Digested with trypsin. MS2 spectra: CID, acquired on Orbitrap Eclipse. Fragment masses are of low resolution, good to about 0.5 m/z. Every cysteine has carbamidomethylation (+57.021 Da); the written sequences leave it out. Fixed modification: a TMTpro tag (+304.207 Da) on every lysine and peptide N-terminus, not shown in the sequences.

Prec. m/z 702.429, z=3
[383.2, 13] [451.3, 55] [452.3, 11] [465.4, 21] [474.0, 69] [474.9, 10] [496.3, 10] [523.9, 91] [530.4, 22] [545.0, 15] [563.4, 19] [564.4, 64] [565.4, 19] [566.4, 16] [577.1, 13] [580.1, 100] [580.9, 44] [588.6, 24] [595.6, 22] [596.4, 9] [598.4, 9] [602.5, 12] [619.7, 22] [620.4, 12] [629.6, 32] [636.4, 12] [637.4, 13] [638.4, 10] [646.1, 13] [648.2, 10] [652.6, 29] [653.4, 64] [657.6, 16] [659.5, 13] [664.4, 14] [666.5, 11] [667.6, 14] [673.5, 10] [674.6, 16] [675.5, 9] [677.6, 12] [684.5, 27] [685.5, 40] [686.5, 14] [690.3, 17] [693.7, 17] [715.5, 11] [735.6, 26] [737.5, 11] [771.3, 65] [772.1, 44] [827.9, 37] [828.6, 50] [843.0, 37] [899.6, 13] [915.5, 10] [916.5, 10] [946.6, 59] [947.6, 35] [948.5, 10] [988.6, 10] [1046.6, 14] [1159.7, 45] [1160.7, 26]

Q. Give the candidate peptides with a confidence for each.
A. DVELSVVLPGDIIK - 0.99

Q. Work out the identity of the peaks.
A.
451.3	y1
452.3	y1 isotope
474.0	y6++
523.9	b7++
530.4	y7++
564.4	y2
565.4	y2 isotope
580.1	y8++
629.6	y9++
657.6	b10++
659.5	y3-H2O
677.6	y3
771.3	b12++
827.9	b13++
946.6	y6
1046.6	b7
1159.7	b8
1160.7	b8 isotope

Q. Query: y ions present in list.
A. y1, y2, y3, y6, y7, y8 and y9.

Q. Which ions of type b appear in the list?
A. b7, b8, b10, b12 and b13.

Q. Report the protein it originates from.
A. Cordon-bleu protein-like 1 (COBLL1, Q53SF7), residues 57 to 70.

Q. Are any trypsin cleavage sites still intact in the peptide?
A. None.